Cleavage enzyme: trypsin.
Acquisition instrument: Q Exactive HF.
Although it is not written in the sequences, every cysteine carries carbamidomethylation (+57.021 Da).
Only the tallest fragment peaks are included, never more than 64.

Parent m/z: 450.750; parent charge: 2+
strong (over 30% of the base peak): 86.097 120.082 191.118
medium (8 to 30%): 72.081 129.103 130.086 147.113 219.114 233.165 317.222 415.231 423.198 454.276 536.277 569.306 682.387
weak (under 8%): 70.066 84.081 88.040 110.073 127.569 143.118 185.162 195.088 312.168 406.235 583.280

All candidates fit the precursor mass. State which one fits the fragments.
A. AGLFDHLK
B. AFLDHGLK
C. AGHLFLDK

Answer: B (AFLDHGLK). Looking at matched b and y ions, we get 2 for A, 7 for B and 2 for C.

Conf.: 0.99
Matched peaks: 120.08 Imm-F, 191.12 a2, 86.10 Imm-L/I, 454.28 y4, 219.11 b2, 569.31 y5, 317.22 y3, 147.11 y1, 682.39 y6, 423.20 int(LDHG), 130.09 y1-NH3, 129.10 y1-H2O, 415.23 y7++, 84.08 Imm-K-NH3, 195.09 int(HG), 88.04 Imm-D, 110.07 Imm-H